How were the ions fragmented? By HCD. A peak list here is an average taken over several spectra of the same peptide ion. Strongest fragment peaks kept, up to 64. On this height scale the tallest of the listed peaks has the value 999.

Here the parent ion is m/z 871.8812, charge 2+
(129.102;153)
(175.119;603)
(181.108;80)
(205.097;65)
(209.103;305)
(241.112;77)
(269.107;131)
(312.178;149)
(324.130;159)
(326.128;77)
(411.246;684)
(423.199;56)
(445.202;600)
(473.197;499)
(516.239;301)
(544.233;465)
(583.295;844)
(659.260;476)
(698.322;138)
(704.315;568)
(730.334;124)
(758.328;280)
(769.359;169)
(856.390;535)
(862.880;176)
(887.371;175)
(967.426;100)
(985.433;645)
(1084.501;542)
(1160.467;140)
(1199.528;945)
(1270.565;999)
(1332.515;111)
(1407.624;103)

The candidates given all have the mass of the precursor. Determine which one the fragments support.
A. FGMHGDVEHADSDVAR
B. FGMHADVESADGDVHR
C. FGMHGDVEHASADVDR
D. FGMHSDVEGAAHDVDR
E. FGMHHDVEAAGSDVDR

B

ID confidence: 0.99
Labelled peaks:
175.119  y1
181.108  internal HA-CO
205.097  b2
209.103  internal HA
241.112  internal MH-CO
269.107  internal MH
312.178  y2
324.130  internal HAD
326.128  internal GMH
411.246  y3
423.199  internal HADV
445.202  a4
473.197  b4
516.239  a5
544.233  b5
583.295  y5
659.260  b6
698.322  y6
704.315  y13^2
730.334  a7
758.328  b7
769.359  y7
856.390  y8
862.880  parent-H2O^2
887.371  b8
967.426  y9-H2O
985.433  y9
1084.501  y10
1160.467  b11
1199.528  y11
1270.565  y12
1332.515  b13
1407.624  y13